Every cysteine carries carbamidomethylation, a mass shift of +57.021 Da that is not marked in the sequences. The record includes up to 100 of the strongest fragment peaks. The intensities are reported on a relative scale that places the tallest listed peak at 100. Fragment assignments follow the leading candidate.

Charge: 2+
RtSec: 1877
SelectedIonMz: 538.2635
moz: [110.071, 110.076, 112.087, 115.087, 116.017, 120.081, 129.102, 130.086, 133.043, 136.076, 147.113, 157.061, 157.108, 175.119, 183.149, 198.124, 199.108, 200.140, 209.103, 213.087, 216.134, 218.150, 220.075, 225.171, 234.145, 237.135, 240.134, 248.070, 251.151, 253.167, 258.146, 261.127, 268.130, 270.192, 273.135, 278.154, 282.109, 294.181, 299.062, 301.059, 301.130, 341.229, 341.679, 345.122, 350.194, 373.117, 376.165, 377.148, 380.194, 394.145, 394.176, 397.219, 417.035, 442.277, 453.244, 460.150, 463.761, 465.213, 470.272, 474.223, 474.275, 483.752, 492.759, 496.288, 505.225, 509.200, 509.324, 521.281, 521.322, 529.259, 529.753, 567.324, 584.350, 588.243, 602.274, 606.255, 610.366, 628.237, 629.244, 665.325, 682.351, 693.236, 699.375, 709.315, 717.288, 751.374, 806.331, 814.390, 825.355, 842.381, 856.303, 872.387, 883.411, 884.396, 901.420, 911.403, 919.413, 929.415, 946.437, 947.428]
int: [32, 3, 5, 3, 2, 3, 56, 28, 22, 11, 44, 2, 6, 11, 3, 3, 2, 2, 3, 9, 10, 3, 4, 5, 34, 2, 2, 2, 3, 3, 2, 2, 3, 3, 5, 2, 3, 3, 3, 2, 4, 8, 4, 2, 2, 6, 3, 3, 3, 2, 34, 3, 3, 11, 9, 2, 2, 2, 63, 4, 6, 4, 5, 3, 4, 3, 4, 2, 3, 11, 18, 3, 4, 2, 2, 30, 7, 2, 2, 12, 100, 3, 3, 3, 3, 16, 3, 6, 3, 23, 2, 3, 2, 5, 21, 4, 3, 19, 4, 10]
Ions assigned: 147.11 y1 +K | 234.15 y2 +S | 394.18 y3 +C | 509.20 y4 +D | 606.26 y5 +P | 806.33 y7 +AE | 919.41 y8 +L | 270.19 b2 +RL | 341.23 b3 +A | 470.27 b4 +E | 567.32 b5 +P | 682.35 b6 +D | 341.68 b6 2+ | 842.38 b7 +C | 929.42 b8 +S | 465.21 b8 2+ | 129.10 y1-H2O | 130.09 y1-NH3 | 216.13 y2-H2O | 376.17 y3-H2O | 377.15 y3-NH3 | 588.24 y5-H2O | 717.29 y6-H2O | 253.17 b2-NH3 | 453.24 b4-NH3 | 665.33 b6-NH3 | 825.36 b7-NH3 | 911.40 b8-H2O | 442.28 a4 | 814.39 a7 | 901.42 a8 | 529.26 precursor-H2O 2+ | 529.75 precursor-NH3 2+ | 213.09 internal PD | 220.08 internal CS-CO | 248.07 internal CS | 373.12 internal PDC | 460.15 internal PDCS | 112.09 imm(R-NH3) | 133.04 imm(C(cam))
Call: RLAEPDCSK
Probability correct: 99%
Precursor mass error: -0.3 ppm
Intensity explained: 71%
Backbone bonds with an ion: 8 of 8
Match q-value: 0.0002
Measured neutral mass: 1074.512 Da
Termini: one end was not made by the enzyme
Order taken from the database: none

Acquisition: Enzymatic digestion was performed using trypsin. Acquisition details: instrument Orbitrap Exploris 480, fragmentation HCD.